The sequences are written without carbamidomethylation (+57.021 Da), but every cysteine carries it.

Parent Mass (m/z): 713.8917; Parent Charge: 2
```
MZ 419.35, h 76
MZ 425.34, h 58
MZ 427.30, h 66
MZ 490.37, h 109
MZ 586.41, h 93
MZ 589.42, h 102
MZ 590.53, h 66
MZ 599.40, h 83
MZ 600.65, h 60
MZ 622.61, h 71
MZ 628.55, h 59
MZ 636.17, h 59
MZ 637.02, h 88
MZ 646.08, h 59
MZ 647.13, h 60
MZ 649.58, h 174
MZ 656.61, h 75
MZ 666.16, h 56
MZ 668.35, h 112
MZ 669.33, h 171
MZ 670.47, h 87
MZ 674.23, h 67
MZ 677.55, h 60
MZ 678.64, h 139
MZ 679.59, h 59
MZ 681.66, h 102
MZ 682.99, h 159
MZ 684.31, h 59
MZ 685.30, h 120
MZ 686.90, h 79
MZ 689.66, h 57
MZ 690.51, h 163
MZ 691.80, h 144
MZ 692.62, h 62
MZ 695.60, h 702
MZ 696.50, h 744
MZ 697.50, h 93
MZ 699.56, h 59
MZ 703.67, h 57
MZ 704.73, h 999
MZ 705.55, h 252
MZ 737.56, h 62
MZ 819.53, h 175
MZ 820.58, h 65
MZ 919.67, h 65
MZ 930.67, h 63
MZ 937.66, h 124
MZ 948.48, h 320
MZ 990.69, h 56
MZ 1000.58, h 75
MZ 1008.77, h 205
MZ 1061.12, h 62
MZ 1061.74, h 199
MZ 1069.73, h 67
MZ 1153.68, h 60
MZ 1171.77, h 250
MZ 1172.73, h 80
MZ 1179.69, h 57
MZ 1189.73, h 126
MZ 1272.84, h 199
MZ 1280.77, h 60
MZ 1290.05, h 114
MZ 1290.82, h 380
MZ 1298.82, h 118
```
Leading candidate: K[+8.0142]TQLEETVAYTK[+8.0142]
Match probability: 99%
Runners-up: -
Precursor mass error: +0.2 ppm
Share of listed intensity explained: 44%
Bond coverage: 11 of 11
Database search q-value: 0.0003
Measured neutral mass: 1425.769 Da
Order not shown by the fragments: none
Ion assignments: y(3) at 419.35, y(4) at 490.37, y(5) at 589.42, y(6) at 690.51, y(7) at 819.53, y(8) at 948.48, y(9) at 1061.74, y(10) at 1189.73, y(11) at 1290.82, y(11)^2+ at 646.08, b(6) at 737.56, b(8) at 937.66, b(9) at 1008.77, b(10) at 1171.77, b(11) at 1272.84, y(8)-H2O at 930.67, b(8)-H2O at 919.67, b(9)-H2O at 990.69, b(10)-H2O at 1153.68, b(10)^2+ or y(10)-H2O^2+ at 586.41, b(11)^2+ or y(11)-H2O^2+ at 637.02, parent-H2O^2+ at 704.73

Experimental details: Derived from Staphylococcus aureus subsp. aureus str. Newman. Digestion of the proteins employed trypsin. How were the ions fragmented? By CID. Expect fragment mass errors of up to 0.5 m/z.